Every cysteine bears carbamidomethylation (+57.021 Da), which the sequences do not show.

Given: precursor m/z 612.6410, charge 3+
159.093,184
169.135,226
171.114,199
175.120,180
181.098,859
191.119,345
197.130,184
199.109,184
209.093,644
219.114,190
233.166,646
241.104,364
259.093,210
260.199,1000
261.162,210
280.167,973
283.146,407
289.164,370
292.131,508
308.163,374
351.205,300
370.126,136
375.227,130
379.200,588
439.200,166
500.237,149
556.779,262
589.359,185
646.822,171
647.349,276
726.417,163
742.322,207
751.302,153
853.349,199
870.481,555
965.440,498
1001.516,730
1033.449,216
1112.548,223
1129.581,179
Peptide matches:
1) EPVAFYQMGSHTLDLK [99%]
Molecular formula: C83H126N20O25S; Calculated monoisotopic mass: 1834.8924 Da; Precursor mass error: +4.8 ppm; Cleavages seen: 8 of 15; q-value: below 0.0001; Source protein: Uncharacterized protein (A0A8R1WJ16); Position in protein: 286-301; Species: Bombyx mori; Neutral mass: 1834.901 Da
Ions assigned: a2 = 199.109, b2-H2O = 209.093, y2 = 260.199, b3-H2O = 308.163, y3 = 375.227, b4-H2O = 379.200, internal-FYQ = 439.200, y10-NH3++ = 556.779, y5 = 589.359, y11++ = 646.822, y6 = 726.417, y8 = 870.481, y9 = 1001.516, y10-NH3 = 1112.548, y10 = 1129.581

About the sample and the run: The sample analysed here came from Bombyx mori. Proteolytic enzyme: trypsin. How were the spectra acquired? On Orbitrap Exploris 480, using HCD.